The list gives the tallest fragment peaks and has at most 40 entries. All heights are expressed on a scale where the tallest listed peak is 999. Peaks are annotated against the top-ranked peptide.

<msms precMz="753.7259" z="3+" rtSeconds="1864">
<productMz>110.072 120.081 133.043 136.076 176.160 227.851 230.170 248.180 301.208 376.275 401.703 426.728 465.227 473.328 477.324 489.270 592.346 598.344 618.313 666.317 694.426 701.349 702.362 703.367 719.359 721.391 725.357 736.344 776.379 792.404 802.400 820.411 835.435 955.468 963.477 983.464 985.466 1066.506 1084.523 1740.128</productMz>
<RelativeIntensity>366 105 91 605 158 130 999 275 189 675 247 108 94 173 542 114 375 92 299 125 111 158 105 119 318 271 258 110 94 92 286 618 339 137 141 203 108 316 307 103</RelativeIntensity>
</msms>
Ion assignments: 230.170 intact tag; 376.275 y1; 820.411 b6; 136.076 immonium Y; 477.324 y2; 592.346 y3; 835.435 y5; 719.359 b5; 1066.506 b8-H2O; 1084.523 b8; 618.313 b4; 802.400 b6-H2O; 721.391 y4; 983.464 b7; 301.208 b1; 701.349 b5-H2O; 489.270 b3
Proposed sequence: [+229.1629]-AGMETTYTVLQNEDTK[+229.1629] (confidence 0.99)
Chemical formula: C91[13C]8H161N21[15N]2O34S; Mass error: +2.3 ppm; Bond coverage: 12 of 15; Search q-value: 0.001; Species: Homo sapiens; Measured neutral mass: 2258.156 Da; Peptide ends: one end was not made by the enzyme

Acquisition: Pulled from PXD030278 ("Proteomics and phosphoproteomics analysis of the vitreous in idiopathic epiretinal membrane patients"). Sample origin: Homo sapiens. Sample details: material: vitreous humor. Protease: trypsin. Fragment spectra were generated by HCD and measured on Orbitrap Exploris 480.